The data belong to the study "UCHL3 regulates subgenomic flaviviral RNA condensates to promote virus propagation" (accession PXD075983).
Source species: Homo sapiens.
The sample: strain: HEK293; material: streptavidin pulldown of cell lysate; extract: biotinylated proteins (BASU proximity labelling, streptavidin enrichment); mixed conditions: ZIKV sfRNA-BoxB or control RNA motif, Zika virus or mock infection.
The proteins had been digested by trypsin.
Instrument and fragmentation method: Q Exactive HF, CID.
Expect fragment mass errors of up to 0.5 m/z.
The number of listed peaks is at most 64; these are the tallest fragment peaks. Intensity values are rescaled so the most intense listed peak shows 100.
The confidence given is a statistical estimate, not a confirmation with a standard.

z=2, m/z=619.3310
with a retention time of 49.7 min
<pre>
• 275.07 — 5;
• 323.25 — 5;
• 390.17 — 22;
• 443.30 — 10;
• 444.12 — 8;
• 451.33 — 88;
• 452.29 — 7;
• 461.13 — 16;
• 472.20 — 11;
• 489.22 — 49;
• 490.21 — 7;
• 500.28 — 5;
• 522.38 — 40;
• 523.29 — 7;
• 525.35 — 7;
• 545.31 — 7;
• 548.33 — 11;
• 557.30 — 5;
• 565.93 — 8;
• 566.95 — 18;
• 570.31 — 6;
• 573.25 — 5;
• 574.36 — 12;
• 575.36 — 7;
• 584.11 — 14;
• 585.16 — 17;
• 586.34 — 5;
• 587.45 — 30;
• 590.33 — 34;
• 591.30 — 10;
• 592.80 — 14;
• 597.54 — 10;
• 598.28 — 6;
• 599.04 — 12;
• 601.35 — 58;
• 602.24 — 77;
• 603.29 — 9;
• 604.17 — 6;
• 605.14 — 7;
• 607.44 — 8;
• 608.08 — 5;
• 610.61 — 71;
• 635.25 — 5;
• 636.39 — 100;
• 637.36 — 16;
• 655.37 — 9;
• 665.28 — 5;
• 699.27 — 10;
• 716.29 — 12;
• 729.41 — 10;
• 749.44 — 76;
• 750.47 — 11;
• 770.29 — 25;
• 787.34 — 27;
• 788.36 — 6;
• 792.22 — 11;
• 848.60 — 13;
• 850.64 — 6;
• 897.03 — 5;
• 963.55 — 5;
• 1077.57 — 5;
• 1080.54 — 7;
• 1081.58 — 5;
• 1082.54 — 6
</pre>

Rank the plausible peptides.
C(+57.02)NDVINAK(+304.21)
How sure: almost certain, 99%

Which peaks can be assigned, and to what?
636.39,y3+
451.33,y1+
602.24,b5+
749.44,y4+
610.61,prec-H2O++
489.22,b4+
522.38,y2+
787.34,b7+
770.29,b7-NH3+
390.17,b3+
585.16,b5-NH3+
637.36,y3+ 13C
848.60,y5+
716.29,b6+
472.20,b4-NH3+
750.47,y4+ 13C
699.27,b6-NH3+
603.29,b5+ 13C
452.29,y1+ 13C
490.21,b4+ 13C
523.29,y2+ 13C
788.36,b7+ 13C
963.55,y6+
275.07,b2+
1077.57,y7+
586.34,b5-NH3+ 13C

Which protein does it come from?
WD repeat and HMG-box DNA-binding protein 1 (WDHD1, O75717), residues 180 to 187.

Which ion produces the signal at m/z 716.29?
m/z 716.29, ion b6+, the first 6 residues (CNDVIN), charge 1+.

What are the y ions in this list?
y1, y2, y3, y4, y5, y6 and y7.